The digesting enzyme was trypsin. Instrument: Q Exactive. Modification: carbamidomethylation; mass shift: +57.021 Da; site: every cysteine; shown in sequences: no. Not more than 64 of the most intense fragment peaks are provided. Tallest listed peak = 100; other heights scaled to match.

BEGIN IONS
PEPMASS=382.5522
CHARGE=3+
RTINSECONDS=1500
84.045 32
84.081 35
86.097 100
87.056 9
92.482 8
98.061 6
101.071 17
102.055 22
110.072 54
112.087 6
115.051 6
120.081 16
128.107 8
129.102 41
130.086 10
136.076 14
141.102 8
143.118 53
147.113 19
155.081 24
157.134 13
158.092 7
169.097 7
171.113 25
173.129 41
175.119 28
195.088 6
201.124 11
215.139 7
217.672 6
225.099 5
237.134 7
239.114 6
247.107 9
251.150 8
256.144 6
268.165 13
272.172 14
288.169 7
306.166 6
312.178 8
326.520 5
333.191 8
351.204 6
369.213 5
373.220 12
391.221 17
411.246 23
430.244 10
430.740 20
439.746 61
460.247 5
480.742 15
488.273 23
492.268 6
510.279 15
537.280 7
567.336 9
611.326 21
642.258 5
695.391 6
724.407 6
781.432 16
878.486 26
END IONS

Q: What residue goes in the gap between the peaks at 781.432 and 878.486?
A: The peaks are 97.054 apart, matching proline (P) with residue mass 97.053.

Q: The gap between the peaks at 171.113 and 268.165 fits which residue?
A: The peaks are 97.052 apart, matching proline (P) with residue mass 97.053.

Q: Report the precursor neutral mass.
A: A neutral mass of 1144.635 Da follows from (m/z − 1.00728) × 3.

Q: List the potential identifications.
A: VAPPGLTHTPR, 99%

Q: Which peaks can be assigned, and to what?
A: y1 175.119, y2 272.172, y3 373.220, y4 510.279, y5 611.326, y5²⁺ 306.166, y6 724.407, y7 781.432, y7²⁺ 391.221, y8 878.486, y8²⁺ 439.746, y9²⁺ 488.273, b2 171.113, b3 268.165, y1-NH3 158.092, y4-H2O 492.268, y8-H2O²⁺ 430.740, a2 143.118, int(AP-CO) 141.102, int(PG) 155.081, int(AP) 169.097, int(LT) 215.139, int(TH) 239.114, int(PGLT) 369.213, imm. L/I 86.097, imm. H 110.072, imm. R-NH3 112.087